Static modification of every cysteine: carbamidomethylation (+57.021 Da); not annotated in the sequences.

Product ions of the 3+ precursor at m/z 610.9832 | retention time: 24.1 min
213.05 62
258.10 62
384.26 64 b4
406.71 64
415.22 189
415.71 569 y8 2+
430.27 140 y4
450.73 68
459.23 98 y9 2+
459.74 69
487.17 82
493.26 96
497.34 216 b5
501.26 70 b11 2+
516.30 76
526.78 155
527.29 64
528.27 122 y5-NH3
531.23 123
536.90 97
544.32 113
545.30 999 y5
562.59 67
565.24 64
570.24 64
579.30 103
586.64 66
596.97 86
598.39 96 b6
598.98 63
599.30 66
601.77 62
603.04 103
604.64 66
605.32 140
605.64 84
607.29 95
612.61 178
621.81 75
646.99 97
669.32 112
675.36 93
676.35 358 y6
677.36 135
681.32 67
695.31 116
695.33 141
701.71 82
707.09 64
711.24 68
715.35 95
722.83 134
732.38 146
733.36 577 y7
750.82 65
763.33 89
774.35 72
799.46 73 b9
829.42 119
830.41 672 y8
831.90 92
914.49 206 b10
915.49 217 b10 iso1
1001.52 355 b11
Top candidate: KVGVLTSGGDSPGMN(+0.98)AAIR (confidence 98%)
Modifications: deamidation on N15
Chemical formula: C76H131N23O27S
Calculated mass: 1829.9305 Da
Matched intensity: 52%
Bond coverage: 10 of 18
Protein match: ATP-dependent 6-phosphofructokinase (pfkA, A0A1G5HEW4)
Protein positions: 7-25
Measured neutral mass: 1829.928 Da
Stretches of unproven order: K1-V4, S7-G9, A16-R19

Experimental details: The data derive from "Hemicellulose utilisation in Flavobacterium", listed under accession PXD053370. Sample origin: Flavobacterium sp. F52. The proteins underwent trypsin digestion. For these measurements the instrument was Orbitrap Fusion.